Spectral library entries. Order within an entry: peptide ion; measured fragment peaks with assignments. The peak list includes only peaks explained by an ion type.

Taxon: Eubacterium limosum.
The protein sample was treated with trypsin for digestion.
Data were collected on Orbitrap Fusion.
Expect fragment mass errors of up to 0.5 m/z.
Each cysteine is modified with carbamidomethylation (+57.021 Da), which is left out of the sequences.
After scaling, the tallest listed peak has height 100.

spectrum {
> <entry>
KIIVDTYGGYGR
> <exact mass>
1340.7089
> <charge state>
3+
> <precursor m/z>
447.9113
Ion m/z   Intensity assignment
-----------------------------
136.13    9         imm(Y)
232.16    10        y2
255.27    35        y5²⁺
335.82    5         b6²⁺
336.80    24        y6²⁺
355.31    5         b3
387.14    4         y7²⁺
395.20    19        y3
396.19    3         y3 M+1
408.25    36        b7-H2O²⁺
417.39    48        b7²⁺
452.24    17        y4
453.23    6         y4 M+1
474.24    7         b9²⁺
494.39    4         y9²⁺
509.20    100       y5
510.18    25        y5 M+1
555.94    7         b10²⁺
569.35    5         b5
652.40    7         b6-H2O
670.39    28        b6
671.34    11        b6 M+1
833.49    15        b7
834.45    8         b7 M+1
}
P(correct): 99%